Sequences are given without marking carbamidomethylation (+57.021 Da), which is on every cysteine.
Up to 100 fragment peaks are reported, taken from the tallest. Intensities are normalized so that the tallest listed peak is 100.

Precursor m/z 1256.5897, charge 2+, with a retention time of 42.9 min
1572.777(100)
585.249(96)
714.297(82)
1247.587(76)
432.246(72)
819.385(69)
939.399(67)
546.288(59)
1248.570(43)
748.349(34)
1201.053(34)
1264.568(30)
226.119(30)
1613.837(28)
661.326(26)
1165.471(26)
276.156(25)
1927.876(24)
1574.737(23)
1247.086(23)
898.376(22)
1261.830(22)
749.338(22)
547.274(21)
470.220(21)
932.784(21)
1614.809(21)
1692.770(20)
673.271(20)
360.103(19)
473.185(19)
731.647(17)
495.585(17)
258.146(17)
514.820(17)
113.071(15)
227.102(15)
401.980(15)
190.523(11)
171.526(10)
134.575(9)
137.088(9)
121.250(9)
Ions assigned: 1572.777 (y(15)), 432.246 (y(4)), 819.385 (y(8)), 546.288 (y(5)), 748.349 (y(7)), 276.156 (y(2)), 360.103 (EDD internal), 473.185 (LEDD internal), 258.146 (y(2)-H2O)
Proposed sequence: [Acetyl]-ALEDDEPQPEVSLEVASDNGVEK - 90%
Chemical formula: C105H166N26O45
Precursor mass error: +5.9 ppm
Residues the ladder does not order: A1-Q8, P9-V15, S17-D18, G20-V21, E22-K23

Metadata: The sample is from Homo sapiens. The protease here was trypsin. MS/MS fragmentation: HCD.